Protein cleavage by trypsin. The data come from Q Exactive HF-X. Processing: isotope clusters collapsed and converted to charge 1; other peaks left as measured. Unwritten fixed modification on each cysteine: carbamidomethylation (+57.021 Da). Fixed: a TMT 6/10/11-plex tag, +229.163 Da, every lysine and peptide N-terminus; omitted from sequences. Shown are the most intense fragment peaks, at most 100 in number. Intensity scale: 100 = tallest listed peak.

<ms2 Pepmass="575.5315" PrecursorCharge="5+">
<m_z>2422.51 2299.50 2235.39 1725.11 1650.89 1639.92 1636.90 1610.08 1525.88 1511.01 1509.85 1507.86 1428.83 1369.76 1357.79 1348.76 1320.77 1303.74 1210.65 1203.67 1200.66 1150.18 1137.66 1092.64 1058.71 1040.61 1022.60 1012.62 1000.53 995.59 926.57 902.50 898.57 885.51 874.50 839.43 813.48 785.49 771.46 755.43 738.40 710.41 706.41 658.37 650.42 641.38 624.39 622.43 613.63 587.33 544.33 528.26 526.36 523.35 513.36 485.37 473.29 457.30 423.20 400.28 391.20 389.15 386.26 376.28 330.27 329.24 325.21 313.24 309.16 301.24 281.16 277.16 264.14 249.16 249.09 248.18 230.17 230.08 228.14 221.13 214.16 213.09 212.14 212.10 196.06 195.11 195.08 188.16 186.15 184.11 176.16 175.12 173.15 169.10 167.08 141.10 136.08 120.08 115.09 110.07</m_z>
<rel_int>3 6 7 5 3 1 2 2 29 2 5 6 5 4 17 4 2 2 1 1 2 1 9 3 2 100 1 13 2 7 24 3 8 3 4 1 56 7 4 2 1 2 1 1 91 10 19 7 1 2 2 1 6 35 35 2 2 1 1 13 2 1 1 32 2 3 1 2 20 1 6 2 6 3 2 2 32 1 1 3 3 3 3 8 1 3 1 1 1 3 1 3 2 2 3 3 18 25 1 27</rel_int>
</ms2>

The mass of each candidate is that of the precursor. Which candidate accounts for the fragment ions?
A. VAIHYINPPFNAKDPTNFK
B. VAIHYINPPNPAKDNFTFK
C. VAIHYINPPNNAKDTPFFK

B, sequence VAIHYINPPNPAKDNFTFK.

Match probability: 0.99
Marked peaks:
| m/z | ion |
|---|---|
| 110.07 | imm(H) |
| 120.08 | imm(F) |
| 136.08 | imm(Y) |
| 141.10 | internal PA-28 |
| 169.10 | internal PA |
| 184.11 | internal NP-28 |
| 195.11 | internal PP |
| 212.10 | internal NP |
| 228.14 | internal IN |
| 230.08 | internal DN |
| 230.17 | intact tag |
| 249.16 | internal YI-28 |
| 277.16 | internal YI |
| 301.24 | a_1 |
| 309.16 | internal NPP |
| 329.24 | b_1 |
| 376.28 | y_1 |
| 391.20 | internal YIN |
| 400.28 | b_2 |
| 423.20 | internal NPPN |
| 473.29 | internal KD |
| 485.37 | a_3 |
| 513.36 | b_3 |
| 523.35 | y_2 |
| 526.36 | internal PAK |
| 528.26 | internal HYIN |
| 544.33 | internal AKD |
| 587.33 | internal KDN |
| 622.43 | a_4 |
| 624.39 | y_3 |
| 641.38 | internal PAKD |
| 650.42 | b_4 |
| 658.37 | internal AKDN |
| 755.43 | internal PAKDN |
| 771.46 | y_4 |
| 785.49 | a_5 |
| 813.48 | b_5 |
| 885.51 | y_5 |
| 898.57 | a_6 |
| 902.50 | internal PAKDNF |
| 926.57 | b_6 |
| 1000.53 | y_6 |
| 1012.62 | a_7 |
| 1022.60 | b_7-18 |
| 1040.61 | b_7 |
| 1137.66 | b_8 |
| 1320.77 | a_10 |
| 1348.76 | b_10 |
| 1357.79 | y_7 |
| 1428.83 | y_8 |
| 1507.86 | y_9-18 |
| 1525.88 | y_9 |
| 1639.92 | y_10 |